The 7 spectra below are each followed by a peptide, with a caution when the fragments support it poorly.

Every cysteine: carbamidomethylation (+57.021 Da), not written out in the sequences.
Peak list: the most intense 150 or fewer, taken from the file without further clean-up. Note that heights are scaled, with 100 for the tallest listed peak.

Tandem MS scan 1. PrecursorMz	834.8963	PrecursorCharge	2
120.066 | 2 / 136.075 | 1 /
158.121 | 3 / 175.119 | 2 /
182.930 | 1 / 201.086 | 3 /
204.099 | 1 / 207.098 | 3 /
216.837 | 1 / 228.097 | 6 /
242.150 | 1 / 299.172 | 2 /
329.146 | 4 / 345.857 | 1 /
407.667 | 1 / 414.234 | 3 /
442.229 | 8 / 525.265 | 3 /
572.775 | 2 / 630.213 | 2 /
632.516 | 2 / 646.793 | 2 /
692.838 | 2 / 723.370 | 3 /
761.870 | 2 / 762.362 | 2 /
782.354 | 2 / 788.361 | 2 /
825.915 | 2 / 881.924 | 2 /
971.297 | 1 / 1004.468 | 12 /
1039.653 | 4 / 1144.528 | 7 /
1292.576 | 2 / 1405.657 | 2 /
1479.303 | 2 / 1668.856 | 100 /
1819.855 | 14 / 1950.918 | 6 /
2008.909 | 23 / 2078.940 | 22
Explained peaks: no ion series assigned
Plausible peptides: not identified

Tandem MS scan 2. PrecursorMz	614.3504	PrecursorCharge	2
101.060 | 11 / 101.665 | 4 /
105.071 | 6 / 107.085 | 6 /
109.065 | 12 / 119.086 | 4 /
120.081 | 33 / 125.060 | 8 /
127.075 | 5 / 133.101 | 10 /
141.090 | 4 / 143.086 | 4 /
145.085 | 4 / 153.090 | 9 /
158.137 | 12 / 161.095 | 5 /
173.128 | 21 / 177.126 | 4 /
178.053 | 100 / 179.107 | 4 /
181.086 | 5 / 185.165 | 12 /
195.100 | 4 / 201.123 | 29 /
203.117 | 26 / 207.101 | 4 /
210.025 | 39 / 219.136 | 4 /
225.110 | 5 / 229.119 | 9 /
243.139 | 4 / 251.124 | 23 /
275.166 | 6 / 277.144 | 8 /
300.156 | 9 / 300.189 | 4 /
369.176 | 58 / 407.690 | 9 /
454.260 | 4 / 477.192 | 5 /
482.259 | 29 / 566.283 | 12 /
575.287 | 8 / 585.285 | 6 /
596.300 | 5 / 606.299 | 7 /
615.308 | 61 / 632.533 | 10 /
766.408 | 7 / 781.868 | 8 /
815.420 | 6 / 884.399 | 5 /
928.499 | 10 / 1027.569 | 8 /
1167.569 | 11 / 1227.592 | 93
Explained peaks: no ion series assigned
Plausible peptides: no reliable match

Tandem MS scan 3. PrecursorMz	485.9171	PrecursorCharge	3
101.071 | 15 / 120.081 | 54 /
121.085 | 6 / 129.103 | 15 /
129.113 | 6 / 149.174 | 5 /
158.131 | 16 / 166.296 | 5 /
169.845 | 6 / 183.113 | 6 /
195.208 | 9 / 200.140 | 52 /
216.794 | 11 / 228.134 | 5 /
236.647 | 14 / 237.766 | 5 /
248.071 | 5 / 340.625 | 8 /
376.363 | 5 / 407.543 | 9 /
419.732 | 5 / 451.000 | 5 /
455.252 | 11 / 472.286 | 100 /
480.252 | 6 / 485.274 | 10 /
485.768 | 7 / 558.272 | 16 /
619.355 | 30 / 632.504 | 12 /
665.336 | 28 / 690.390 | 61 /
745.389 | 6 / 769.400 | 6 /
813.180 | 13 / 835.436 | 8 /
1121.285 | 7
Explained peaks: no ion series assigned
Plausible peptides: not identified

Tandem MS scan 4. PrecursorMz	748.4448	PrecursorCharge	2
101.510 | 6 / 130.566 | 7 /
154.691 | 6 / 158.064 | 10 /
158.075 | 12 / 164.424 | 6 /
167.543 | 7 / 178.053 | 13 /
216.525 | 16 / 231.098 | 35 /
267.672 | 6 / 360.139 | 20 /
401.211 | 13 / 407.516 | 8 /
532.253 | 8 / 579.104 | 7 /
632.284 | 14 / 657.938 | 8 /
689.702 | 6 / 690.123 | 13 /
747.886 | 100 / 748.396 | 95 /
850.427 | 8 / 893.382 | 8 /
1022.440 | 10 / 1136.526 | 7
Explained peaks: no ion series assigned
Plausible peptides: no reliable match

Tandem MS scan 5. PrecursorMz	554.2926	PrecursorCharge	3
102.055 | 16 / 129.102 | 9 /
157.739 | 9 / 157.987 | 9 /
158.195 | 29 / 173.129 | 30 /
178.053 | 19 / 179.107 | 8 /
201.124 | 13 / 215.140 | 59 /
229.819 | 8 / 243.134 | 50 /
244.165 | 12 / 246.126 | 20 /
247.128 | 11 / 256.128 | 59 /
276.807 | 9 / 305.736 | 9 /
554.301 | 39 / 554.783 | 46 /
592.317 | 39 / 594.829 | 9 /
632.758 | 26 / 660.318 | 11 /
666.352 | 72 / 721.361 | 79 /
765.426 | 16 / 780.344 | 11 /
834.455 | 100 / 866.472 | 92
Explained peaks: no ion series assigned
Plausible peptides: not identified

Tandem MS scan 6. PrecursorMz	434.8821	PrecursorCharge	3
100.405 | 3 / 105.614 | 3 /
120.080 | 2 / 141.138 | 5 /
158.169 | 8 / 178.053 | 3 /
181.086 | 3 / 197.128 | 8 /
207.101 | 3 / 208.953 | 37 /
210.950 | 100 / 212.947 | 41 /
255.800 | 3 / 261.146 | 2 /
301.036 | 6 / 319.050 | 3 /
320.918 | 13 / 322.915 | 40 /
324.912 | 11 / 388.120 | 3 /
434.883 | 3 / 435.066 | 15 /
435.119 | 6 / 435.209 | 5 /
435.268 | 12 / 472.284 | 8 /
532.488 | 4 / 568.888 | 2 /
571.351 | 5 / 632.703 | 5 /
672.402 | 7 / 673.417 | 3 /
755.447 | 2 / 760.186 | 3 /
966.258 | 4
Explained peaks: no ion series assigned
Plausible peptides: unassigned

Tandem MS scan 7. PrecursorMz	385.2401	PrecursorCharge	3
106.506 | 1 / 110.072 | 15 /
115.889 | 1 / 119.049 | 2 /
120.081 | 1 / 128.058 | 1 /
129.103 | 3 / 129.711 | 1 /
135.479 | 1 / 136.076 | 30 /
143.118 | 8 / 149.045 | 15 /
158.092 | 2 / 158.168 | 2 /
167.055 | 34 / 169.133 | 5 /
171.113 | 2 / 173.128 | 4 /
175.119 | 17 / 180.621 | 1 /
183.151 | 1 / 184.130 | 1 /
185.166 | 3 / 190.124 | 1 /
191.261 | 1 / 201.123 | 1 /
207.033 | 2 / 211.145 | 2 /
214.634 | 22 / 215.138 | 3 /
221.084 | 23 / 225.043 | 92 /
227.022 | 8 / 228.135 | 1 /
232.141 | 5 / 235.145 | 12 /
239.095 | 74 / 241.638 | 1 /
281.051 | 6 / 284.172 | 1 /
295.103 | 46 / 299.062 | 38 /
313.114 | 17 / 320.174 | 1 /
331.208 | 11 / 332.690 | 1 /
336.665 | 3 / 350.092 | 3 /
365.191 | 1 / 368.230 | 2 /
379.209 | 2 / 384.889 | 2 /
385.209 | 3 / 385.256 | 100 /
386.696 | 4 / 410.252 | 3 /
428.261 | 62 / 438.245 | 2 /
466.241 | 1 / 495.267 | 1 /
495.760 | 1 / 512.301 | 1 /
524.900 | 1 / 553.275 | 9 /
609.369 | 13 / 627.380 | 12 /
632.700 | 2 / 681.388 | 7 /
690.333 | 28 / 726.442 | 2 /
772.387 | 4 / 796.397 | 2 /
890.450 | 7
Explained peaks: no ion series assigned
Plausible peptides: unassigned

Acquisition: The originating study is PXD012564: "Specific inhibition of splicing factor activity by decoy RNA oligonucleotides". Derived from Homo sapiens. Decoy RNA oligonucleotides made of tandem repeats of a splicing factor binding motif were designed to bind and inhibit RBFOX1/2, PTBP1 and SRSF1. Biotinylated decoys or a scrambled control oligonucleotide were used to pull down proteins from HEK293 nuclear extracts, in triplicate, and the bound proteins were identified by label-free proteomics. The digesting enzyme was trypsin. What were the spectra measured on? Q Exactive. Peaks come from MaxQuant's processed lists, in which most multiply charged fragments are given as 1+.